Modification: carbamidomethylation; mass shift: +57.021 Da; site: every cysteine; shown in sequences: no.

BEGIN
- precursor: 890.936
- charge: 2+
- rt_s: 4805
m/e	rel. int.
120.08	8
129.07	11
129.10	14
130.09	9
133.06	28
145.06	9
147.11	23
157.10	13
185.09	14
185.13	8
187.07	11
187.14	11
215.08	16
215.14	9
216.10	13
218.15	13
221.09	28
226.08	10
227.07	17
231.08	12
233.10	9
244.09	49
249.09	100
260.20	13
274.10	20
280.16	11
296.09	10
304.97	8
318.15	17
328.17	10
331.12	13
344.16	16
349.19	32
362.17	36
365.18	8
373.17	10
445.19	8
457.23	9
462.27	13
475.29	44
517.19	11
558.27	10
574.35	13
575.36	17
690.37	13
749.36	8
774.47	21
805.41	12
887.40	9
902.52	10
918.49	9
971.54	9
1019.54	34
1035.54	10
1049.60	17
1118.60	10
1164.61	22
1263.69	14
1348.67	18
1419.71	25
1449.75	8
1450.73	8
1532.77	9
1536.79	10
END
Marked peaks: 147.11 [y1 +K], 218.15 [y2 +A], 349.19 [y3 +M], 462.27 [y4 +I], 575.36 [y5 +L], 805.41 [y7 +DD], 918.49 [y8 +L], 1019.54 [y9 +T], 1348.67 [y12 +DDV], 1419.71 [y13 +A], 1532.77 [y14 +L], 249.09 [b2 +M[+15.9949]T], 362.17 [b3 +L], 129.10 [y1-18], 130.09 [y1-17], 185.09 [b2-64], 231.08 [b2-18], 344.16 [b3-18], 221.09 [a2], 445.19 [int(TLDD)], 457.23 [int(LDDL)]
Likeliest peptide: M[+15.9949]TLADDVTLDDLIMAK
Reliability: very high, 99%
Calculated mass: 1779.8634 Da; Explained intensity: 43%; Bonds covered: 11 of 15; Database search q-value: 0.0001; Protein match: 26S proteasome regulatory subunit 4 (Psmc1, P62192); Location: 372-387; Species: Mus musculus; Observed mass: 1779.857 Da; Order not fixed by the main ion series: M1-T2, D5-V7

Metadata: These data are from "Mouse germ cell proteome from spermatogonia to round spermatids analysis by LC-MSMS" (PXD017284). Taxon: Mus musculus. Conditions of this sample: material: male germ cells; fraction: fraction 2. Cleaved with trypsin. Recorded with HCD fragmentation (instrument: Q Exactive HF).